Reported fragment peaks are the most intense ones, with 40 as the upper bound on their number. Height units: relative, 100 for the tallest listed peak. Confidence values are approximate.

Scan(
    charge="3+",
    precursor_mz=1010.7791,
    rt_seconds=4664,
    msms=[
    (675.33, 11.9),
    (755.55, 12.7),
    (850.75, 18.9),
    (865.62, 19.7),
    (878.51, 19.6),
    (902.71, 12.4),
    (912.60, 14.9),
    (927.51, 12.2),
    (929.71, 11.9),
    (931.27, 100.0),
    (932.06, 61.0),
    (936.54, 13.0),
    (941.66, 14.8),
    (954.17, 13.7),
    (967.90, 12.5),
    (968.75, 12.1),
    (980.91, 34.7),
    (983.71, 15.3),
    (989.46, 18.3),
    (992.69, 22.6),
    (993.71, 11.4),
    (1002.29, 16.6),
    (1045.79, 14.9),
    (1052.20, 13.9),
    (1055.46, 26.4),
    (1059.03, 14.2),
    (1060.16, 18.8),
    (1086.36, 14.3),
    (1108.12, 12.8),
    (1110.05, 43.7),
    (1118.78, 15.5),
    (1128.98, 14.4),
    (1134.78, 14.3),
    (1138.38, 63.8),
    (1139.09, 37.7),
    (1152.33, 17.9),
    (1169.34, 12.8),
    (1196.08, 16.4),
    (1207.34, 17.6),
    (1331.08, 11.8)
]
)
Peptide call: SYEDM[Oxidation]IGEEVPSDQ[Deamidated]YYWAPLAQHER - 55% / SYEDM[Oxidation]IGEEVPSDQYYWAPLAQ[Deamidated]HER - 15%
Precursor neutral mass: 3029.315 Da
Peak labels under the best match:
mz,ion
931.27,y(15)²⁺
980.91,y(16)²⁺
1045.79,y(17)²⁺
1110.05,y(18)²⁺
1138.38,y(19)²⁺
927.51,y(23)³⁺
1169.34,b(10)
1055.46,b(17)²⁺
1196.08,b(20)²⁺

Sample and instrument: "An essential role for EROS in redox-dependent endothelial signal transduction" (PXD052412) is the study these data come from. The sample material stems from Homo sapiens. Conditions of this sample: strain: HUVEC; material: cells. enzyme=trypsin. Mass spectrometer: LTQ Orbitrap Elite. Fragmentation method: CID. Fragment masses are of low resolution, good to about 0.5 m/z.